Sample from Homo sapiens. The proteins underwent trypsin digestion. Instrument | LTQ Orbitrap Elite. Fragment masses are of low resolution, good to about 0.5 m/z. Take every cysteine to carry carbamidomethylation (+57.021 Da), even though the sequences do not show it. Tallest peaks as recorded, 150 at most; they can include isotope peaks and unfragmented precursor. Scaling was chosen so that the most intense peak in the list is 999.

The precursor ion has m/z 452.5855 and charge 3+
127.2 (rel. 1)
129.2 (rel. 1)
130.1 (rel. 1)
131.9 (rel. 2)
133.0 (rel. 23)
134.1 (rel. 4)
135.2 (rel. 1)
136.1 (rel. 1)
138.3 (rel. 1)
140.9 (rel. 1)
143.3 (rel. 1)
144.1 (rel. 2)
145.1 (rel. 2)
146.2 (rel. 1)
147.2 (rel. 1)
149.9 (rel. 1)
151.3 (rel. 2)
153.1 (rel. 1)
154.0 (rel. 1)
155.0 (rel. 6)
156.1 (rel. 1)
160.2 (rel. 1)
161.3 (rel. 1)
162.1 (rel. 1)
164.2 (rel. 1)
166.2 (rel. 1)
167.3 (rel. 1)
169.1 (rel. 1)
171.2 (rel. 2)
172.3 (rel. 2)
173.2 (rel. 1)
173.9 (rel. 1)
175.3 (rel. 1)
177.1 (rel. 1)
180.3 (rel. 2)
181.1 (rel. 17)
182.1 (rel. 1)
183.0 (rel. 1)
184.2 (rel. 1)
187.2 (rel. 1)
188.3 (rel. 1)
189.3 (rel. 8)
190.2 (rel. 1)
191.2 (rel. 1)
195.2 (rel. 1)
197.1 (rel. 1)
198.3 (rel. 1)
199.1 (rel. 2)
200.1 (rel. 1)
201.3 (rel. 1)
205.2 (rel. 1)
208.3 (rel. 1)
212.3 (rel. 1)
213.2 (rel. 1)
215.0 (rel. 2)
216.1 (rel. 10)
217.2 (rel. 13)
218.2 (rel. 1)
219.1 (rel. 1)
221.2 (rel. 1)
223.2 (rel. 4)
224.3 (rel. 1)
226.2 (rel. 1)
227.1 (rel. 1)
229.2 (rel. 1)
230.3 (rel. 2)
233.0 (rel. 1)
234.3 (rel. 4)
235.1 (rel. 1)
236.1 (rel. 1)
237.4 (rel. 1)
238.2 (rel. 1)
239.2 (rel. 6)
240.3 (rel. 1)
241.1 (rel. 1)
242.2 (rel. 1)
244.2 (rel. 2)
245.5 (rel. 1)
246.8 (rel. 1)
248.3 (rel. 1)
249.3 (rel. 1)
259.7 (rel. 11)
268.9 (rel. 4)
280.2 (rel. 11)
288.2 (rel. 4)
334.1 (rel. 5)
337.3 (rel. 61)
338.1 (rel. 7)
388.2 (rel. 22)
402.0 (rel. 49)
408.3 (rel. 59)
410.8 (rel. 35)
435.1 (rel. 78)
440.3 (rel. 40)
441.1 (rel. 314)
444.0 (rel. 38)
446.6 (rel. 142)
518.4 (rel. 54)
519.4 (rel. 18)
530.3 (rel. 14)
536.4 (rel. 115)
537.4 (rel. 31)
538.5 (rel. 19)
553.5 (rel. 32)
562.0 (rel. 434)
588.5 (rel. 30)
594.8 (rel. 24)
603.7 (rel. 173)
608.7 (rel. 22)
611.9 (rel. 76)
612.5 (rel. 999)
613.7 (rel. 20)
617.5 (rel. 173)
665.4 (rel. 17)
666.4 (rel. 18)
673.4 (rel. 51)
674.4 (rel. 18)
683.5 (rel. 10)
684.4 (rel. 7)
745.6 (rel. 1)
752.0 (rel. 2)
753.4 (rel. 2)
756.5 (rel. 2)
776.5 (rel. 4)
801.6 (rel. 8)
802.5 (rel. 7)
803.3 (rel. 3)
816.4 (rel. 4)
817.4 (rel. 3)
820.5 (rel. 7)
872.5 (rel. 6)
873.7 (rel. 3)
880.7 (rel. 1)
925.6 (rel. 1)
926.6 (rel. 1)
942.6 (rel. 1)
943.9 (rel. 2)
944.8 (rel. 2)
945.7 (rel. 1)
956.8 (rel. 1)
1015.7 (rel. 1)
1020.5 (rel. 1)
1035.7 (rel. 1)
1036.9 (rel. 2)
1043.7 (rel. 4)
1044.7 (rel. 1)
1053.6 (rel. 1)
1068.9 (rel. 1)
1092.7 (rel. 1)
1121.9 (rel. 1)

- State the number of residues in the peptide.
  11 residues.

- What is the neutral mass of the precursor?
  1354.735 Da, where the mass equals 3 times (m/z − 1.00728).

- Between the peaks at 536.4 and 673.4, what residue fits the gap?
  Taking the difference yields 137.0, in agreement with histidine (H), residue mass 137.1.

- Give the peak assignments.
  337.3 → y5^2
408.3 → y3
410.8 → b7^2
446.6 → precursor-H2O^3
536.4 → y4
562.0 → y9^2
588.5 → b10^2
603.7 → y10-H2O^2 or y10-NH3^2
612.5 → y10^2
673.4 → y5
674.4 → y5 iso1

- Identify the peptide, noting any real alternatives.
  K[Label:2H(4)]TSYAQHQQVR[Label:13C(6)], probability 99%

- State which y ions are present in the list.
  y3, y4, y5, y9 and y10.

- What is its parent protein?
  Small ribosomal subunit protein eS1 (RPS3A, P61247), residues 152 to 162.

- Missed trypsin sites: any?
  None.

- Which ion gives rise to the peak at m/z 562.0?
  That's y9^2 at m/z 562.0, in other words the last 9 residues (SYAQHQQVR), charge 2+.